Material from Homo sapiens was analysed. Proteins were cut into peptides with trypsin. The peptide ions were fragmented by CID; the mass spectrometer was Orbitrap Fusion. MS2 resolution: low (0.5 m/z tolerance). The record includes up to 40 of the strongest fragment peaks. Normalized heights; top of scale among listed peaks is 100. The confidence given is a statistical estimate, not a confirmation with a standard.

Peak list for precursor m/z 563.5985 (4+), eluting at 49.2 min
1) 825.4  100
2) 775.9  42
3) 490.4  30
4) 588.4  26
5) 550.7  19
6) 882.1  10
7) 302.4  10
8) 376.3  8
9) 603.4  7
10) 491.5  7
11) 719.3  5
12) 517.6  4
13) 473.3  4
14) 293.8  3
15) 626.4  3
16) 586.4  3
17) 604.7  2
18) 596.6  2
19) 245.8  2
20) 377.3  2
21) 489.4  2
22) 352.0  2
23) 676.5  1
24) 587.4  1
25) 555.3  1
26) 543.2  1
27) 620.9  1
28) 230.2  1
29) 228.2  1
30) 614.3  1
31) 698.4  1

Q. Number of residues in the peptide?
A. Length: 15 residues.

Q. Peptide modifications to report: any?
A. Yes, the peptide is modified: a TMT 6/10/11-plex tag on the N-terminus and a TMT 6/10/11-plex tag on K15.

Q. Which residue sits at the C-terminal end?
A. Lysine, K.

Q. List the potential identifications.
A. (tmt)-QAWLENIRPVLVINK(tmt)
Posterior probability: 99%

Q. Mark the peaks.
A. y(2)++ (245.8), y(3)++ (302.4), y(1) (376.3), y(1) isotope (377.3), y(2)-NH3 (473.3), y(2) (490.4), y(2) isotope (491.5), y(3)-NH3 (586.4), y(3) (603.4), b(10)++ (719.3), b(11)++ (775.9), b(12)++ (825.4)

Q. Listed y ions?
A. y1, y2 and y3.

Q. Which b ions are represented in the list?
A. b10, b11 and b12.